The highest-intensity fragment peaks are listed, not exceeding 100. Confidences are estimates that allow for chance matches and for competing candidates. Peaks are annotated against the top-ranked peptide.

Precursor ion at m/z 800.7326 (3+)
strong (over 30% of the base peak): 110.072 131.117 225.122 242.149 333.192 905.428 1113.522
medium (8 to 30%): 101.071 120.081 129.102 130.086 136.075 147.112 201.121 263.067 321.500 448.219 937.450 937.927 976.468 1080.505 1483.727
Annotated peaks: 147.112 = y1, 333.192 = y2, 448.219 = y3, 905.428 = y7, 976.468 = y8, 1113.522 = y9, 1483.727 = y13, 937.450 = y16²⁺, 242.149 = b2, 129.102 = y1-H2O, 130.086 = y1-NH3, 225.122 = b2-NH3, 263.067 = int. DM(ox), 101.071 = immonium Q, 110.072 = immonium H
Assignment: LQATLDM(ox)QSGIIHAAEEKDWK
Match probability: 0.90
Modifications: oxidation on M7
Molecular formula: C104H166N28O35S
Calculated mass: 2399.1791 Da
Share of listed intensity explained: 75%
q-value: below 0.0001
Protein: 26S proteasome non-ATPase regulatory subunit 11 (PSMD11, O00231)
Position in protein: 206-226
Observed mass: 2399.176 Da
Order not fixed by the main ion series: L1-Q2, A3-L5, D6-Q8, S9-I12, A15-K18

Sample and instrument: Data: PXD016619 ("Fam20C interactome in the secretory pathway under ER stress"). The sample under study is from Homo sapiens. The sample: strain: HepG2; material: cells; genotype: FLAG-tagged Fam20C overexpression; extract: anti-FLAG immunoprecipitation, in-gel digest. Cleavage enzyme: trypsin. Which instrument and fragmentation? Q Exactive and HCD.